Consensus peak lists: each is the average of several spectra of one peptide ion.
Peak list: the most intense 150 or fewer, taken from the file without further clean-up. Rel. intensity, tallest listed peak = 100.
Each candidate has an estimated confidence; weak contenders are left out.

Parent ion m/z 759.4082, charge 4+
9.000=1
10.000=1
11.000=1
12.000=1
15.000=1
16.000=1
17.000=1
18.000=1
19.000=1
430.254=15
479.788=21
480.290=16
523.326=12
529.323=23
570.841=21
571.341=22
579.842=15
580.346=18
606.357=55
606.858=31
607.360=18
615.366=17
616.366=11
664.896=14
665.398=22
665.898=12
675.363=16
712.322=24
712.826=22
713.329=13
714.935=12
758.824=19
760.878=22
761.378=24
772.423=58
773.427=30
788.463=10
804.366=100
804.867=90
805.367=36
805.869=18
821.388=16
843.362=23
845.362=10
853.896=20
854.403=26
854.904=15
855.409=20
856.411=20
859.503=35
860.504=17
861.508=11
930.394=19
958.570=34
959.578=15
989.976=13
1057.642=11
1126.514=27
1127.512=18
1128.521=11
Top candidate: RIPVGPPAAVVTAVVPSPAEPVSPDDGFHR
Confidence: probable, 90%
Modified residues: none; Molecular formula: C137H216N38O40; Calculated monoisotopic mass: 3033.6036 Da; Cleavages seen: 13 of 29; Order taken from the database: R1-G5, P6-A8, P16-S17, P18-E20, P21-V22, P24-R30
Identified fragments: y7 at 843.362 | y8 at 930.394 | y10 at 1126.514 | y13^2 at 712.322 | y15^2 at 804.366 | y16^2 at 853.896 | b5 at 523.326 | b8 at 788.463 | b9 at 859.503 | b9^2 at 430.254 | b10 at 958.570 | b10^2 at 479.788 | b11 at 1057.642 | b11^2 at 529.323 | b12^2 at 579.842 | b13^2 at 615.366 | b14^2 at 664.896 | b12-18^2 at 570.841 | b13-18^2 at 606.357 | b10^2 iso1 at 480.290 | b12-18^2 iso1 at 571.341 | b12^2 iso1 at 580.346 | b13-18^2 iso1 at 606.858 | b13-18^2 iso2 at 607.360 | b14^2 iso1 at 665.398 | b14^2 iso2 at 665.898 | y13^2 iso1 at 712.826 | y13^2 iso2 at 713.329 | y15^2 iso1 at 804.867 | y15^2 iso2 at 805.367 | y15^2 iso3 at 805.869 | y16^2 iso1 at 854.403 | y16^2 iso2 at 854.904 | y16^2 iso3 at 855.409 | b9 iso1 at 860.504 | b9 iso2 at 861.508 | b10 iso1 at 959.578 | y10 iso1 at 1127.512 | y10 iso2 at 1128.521

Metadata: Material from Zea mays was analysed. Dissociation method: CID.